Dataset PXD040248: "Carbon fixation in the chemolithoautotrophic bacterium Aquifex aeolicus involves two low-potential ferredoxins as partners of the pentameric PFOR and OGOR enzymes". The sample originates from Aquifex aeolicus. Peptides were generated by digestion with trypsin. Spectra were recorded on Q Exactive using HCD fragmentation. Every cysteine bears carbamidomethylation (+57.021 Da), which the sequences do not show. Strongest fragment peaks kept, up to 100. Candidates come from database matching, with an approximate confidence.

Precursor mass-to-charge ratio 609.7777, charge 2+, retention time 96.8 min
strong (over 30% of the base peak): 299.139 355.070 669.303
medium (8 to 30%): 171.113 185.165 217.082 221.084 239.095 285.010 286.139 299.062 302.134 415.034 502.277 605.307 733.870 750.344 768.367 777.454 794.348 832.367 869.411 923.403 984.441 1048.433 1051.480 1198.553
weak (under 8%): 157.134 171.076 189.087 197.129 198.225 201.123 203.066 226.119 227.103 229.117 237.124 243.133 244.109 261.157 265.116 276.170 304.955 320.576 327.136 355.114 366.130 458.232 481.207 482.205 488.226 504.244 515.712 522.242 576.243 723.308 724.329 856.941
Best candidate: GLDTYFEM[Oxidation]AR
P(correct): 0.99
Chemical formula: C53H79N13O18S | Calculated monoisotopic mass: 1217.5387 Da | Precursor error: +1.8 ppm | Explained intensity: 27% | Bonds covered: 4 of 9 | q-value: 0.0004
Assignments: b(2) 171.113; b(3) 286.139; y(8)-H2O²⁺ 515.712; y(5)-CH4SO 605.307; y(5) 669.303; y(6)-CH4SO 768.367; y(6) 832.367; y(7)-CH4SO 869.411; y(8)-CH4SO 984.441; y(8) 1048.433